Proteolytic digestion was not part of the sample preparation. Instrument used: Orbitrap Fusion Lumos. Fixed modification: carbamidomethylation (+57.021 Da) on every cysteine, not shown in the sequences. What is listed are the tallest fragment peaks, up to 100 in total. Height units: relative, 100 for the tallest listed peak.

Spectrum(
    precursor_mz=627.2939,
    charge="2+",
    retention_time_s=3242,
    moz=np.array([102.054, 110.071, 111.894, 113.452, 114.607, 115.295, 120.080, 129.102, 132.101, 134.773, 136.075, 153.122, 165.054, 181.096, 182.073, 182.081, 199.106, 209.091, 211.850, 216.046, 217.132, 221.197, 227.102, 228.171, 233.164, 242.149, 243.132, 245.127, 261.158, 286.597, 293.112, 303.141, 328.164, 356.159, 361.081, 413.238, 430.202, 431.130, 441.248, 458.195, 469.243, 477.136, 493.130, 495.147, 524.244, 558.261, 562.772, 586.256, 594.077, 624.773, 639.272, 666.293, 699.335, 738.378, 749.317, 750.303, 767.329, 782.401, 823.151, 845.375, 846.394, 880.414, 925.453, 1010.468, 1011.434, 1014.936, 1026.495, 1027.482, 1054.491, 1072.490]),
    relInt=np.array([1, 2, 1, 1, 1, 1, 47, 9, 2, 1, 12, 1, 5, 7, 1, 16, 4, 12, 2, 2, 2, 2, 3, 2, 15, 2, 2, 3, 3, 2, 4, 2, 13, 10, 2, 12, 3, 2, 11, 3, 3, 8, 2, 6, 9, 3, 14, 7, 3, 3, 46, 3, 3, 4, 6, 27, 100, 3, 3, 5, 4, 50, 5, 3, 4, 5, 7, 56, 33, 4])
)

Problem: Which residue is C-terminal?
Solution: That is tyrosine (Y).

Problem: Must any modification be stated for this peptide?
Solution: No reportable modification.

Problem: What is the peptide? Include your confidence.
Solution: EPFLQDRGEY
Certainty: very high, 99%

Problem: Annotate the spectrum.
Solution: y1 = 182.081 | y4 = 524.244 | y5 = 639.272 | y6 = 767.329 | y7 = 880.414 | y8 = 1027.482 | y9++ = 562.772 | b2 = 227.102 | y2-H2O = 293.112 | y6-H2O = 749.317 | y6-NH3 = 750.303 | b2-H2O = 209.091 | b3-H2O = 356.159 | b4-H2O = 469.243 | b8-H2O = 925.453 | b9-H2O = 1054.491 | a1 = 102.054 | a2 = 199.106 | PF-CO internal = 217.132 | FL-CO internal = 233.164 | LQ internal = 242.149 | PF internal = 245.127 | FL internal = 261.158 | DRGE internal = 458.195 | imm. F = 120.080 | imm. Y = 136.075

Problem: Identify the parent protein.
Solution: S-adenosylmethionine-dependent nucleotide dehydratase RSAD2 (RSAD2, Q8WXG1, Homo sapiens), residues 126 to 135.

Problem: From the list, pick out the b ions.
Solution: b2.

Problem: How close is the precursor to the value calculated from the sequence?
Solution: From the calculated m/z, 627.2935, an error of +0.7 ppm follows.

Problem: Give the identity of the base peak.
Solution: The peak at m/z 767.329 comes from y6, that is, the last 6 residues (QDRGEY), charge 1+.